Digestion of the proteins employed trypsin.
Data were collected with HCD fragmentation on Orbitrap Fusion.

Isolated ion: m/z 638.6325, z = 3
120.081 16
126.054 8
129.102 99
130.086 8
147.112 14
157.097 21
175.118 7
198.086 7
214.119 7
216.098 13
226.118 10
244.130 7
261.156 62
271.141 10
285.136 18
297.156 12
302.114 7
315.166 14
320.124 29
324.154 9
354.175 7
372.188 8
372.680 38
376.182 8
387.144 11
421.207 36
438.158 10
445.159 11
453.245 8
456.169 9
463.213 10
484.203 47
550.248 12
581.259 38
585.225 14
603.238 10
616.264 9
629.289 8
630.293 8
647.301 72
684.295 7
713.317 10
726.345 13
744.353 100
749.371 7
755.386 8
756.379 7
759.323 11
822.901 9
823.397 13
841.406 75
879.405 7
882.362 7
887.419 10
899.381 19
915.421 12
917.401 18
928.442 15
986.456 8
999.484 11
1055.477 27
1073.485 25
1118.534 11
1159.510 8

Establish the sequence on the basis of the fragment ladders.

Neutral mass 1912.876 Da (precursor m/z 638.6325, 3+).

Here is the y series, read from the C-terminus and starting from water plus a proton (19.018):
y1 147.112: +128.094 = K
y2 261.156: +114.044 = N
y3 376.182: +115.026 = perhaps D
y4 463.213: +87.031 = S
y5 550.248: +87.035 = S
y6 647.301: +97.053 = P
y7 744.353: +97.052 = P
y8 841.406: +97.053 = P
y9 928.442: +87.036 = S
y10 999.484: +71.042 = A
y11 1159.510: +160.026 = C(+57.02)
How far from the last y ion to MH+? 754.37 = unidentified residues

Take a proton (1.007) as the start and read the b series from the N-terminus:
b? 157.097: +156.090 = possibly R, or G + V (order not shown)
b? 271.141: +114.044 = N
b? 372.188: +101.047 = T
b? 755.386: +383.198 = unidentified residues
b? 915.421: +160.035 = C(+57.02)
b? 986.456: +71.035 = A
b? 1073.485: +87.029 = S

Sequence with mass gaps: [gap 156.090]NT[gap 383.198]C(cam)ASPPPSS[gap 115.026]NK.

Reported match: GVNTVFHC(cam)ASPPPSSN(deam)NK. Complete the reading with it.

156.090 = GV (calculated 156.090)
383.198 = VFH (calculated 383.196)
115.026 = N(deam) (calculated 115.027)
Calculated mass 1912.874 Da; observed 1912.876 Da.

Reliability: good, 95%
Matched peaks:
mz,ion
120.081,imm. F
129.102,a2
130.086,y1-NH3
147.112,y1
157.097,b2
198.086,NT-H2O internal
214.119,VN internal
216.098,NT internal
244.130,y2-NH3
261.156,y2
271.141,b3
285.136,FH internal
297.156,VNT-H2O internal
315.166,VNT internal
324.154,y6++
354.175,b4-H2O
372.188,b4
372.680,y7++
376.182,y3
421.207,y8++
453.245,b5-H2O
456.169,HC(cam)AS internal
463.213,y4
484.203,PPSSN(deam) internal
550.248,y5
581.259,PPPSSN(deam) internal
629.289,y6-H2O
647.301,y6
713.317,y13-H2O++
726.345,b14++
744.353,y7
755.386,b7
823.397,y8-H2O
841.406,y8
879.405,y16++
887.419,a8
915.421,b8
928.442,y9
986.456,b9
999.484,y10
1055.477,b10-H2O
1073.485,b10
1159.510,y11